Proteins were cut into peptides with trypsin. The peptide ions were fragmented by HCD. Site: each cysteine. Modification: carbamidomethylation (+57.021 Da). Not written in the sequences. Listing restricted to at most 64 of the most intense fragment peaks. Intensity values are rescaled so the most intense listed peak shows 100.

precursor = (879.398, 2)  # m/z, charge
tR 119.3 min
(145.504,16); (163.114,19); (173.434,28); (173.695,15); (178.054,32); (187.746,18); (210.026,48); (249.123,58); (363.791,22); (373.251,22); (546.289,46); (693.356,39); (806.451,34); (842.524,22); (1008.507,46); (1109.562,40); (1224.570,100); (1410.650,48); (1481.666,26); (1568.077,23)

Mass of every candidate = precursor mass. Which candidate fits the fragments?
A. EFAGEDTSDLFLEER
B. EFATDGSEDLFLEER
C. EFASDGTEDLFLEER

EFAGEDTSDLFLEER (A).

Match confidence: 0.99
Interpreted peaks: a2 at 249.123, y4 at 546.289, y5 at 693.356, y6 at 806.451, y8 at 1008.507, y9 at 1109.562, y10 at 1224.570, y12 at 1410.650, y13 at 1481.666